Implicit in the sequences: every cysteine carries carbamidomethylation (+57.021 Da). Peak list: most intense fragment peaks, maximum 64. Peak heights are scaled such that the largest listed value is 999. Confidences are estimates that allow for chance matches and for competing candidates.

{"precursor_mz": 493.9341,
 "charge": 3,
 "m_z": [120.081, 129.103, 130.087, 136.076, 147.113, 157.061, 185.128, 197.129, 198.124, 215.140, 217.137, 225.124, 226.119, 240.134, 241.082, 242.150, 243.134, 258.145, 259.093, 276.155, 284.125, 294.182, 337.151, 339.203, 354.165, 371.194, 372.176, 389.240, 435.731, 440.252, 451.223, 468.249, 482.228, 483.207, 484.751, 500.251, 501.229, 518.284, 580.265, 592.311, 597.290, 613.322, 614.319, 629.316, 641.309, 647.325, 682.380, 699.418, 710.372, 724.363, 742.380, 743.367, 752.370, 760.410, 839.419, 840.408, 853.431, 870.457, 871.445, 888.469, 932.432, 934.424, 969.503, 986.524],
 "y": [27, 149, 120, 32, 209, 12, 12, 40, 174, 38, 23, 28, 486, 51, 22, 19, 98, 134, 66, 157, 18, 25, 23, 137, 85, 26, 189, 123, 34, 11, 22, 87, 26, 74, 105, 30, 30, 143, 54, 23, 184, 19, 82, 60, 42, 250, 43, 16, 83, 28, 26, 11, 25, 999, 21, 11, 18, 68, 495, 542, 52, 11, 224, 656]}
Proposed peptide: LAPITYTQGLGMSK
How sure: 30%
Close rivals: SEKVFQEILEEK as its M+1 isotope, 15%
More than one sequence is compatible with the scan.
Ion assignments (top candidate):
760.410 b7
888.469 b8
871.445 b8-NH3
147.113 y1
129.103 y1-H2O
130.087 y1-NH3
870.457 b8-H2O
136.076 immonium Y
592.311 y6
185.128 b2

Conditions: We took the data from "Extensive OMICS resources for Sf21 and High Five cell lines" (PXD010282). The study covers Spodoptera frugiperda and Trichoplusia ni. Recorded for this sample: strain: High Five; material: cells; extract: tryptic peptides, high pH reversed-phase prefractionated; method: MaxQuant Andromeda peak list, HCD FTMS. Digest: trypsin. Fragment m/z values are singly charged equivalents where a charge could be assigned, and as recorded otherwise.